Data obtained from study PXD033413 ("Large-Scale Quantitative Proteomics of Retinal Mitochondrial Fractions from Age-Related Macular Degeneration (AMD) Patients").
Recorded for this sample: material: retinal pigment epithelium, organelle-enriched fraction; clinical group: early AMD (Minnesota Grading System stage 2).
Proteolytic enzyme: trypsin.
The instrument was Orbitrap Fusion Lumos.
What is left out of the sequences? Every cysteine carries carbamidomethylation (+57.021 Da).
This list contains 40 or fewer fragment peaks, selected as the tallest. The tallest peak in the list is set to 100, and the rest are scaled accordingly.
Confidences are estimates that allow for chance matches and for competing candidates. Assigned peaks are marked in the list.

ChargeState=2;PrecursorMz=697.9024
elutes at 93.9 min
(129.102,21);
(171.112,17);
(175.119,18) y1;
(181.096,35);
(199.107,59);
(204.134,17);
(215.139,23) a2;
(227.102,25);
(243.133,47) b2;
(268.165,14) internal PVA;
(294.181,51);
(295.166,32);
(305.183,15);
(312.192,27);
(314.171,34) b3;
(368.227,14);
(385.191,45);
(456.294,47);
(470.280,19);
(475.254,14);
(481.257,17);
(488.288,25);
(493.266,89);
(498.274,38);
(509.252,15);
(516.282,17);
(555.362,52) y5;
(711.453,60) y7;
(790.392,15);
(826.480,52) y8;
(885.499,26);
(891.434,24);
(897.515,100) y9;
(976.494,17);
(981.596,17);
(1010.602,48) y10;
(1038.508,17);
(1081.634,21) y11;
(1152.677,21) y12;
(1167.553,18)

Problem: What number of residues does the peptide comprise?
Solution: It contains 14 residues.

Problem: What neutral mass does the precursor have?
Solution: 1393.790 Da; that is (m/z − 1.00728) times 2.

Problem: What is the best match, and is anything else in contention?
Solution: LEAALADGVPVALR [0.98]

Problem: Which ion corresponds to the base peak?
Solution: That's y9 at m/z 897.515, in other words the last 9 residues (ADGVPVALR), charge 1+.